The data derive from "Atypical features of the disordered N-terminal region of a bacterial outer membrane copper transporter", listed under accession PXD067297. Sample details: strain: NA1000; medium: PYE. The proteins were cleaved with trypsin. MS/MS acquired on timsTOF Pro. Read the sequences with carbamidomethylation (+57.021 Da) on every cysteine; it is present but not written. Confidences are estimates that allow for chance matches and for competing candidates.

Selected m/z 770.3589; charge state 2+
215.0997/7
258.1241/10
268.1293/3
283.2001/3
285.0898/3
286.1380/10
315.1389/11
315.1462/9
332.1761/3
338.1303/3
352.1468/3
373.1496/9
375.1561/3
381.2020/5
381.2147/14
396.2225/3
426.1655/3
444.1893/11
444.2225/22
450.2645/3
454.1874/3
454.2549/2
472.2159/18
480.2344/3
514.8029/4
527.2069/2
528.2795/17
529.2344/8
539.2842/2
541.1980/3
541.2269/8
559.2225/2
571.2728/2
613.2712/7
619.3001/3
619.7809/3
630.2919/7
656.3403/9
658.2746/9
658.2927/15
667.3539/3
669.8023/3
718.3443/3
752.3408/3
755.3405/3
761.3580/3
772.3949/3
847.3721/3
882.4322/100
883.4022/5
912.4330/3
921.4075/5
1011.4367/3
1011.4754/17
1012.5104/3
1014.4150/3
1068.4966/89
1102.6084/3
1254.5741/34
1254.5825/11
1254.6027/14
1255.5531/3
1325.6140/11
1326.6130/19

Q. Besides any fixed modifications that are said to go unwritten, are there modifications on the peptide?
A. No.

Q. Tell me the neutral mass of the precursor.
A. M = (m/z − 1.00728) × 2 = 1538.703 Da.

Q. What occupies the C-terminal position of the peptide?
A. Lysine, symbol K.

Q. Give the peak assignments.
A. 381.2147 = y3 +SFK, 528.2795 = y4 +F, 656.3403 = y5 +Q, 882.4322 = y7 +PE, 1011.4754 = y8 +E, 1068.4966 = y9 +G, 1254.5825 = y10 +W, 1325.6140 = y11 +A, 215.0997 = b2 +DV, 286.1380 = b3 +A, 472.2159 = b4 +W, 529.2344 = b5 +G, 658.2746 = b6 +E, 755.3405 = b7 +P, 268.1293 = b3-H2O, 444.2225 = a4, 761.3580 = parent-H2O²⁺, 258.1241 = int. AW, 315.1462 = int. AWG, 373.1496 = int. WGE, 444.1893 = int. AWGE

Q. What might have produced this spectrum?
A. DVAWGEPEQFSFK (99%)

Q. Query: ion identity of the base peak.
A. m/z 882.4322 is assigned as y7, that is, the last 7 residues (PEQFSFK), charge 1+.

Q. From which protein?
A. Acylamino-acid-releasing enzyme (CCNA_02065, A0A0H3C9P9), residues 432 to 444.

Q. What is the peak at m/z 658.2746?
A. m/z 658.2746 represents b6, namely the first 6 residues (DVAWGE), charge 1+.

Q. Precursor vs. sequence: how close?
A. Theory gives m/z 770.3594; the error is then -0.6 ppm.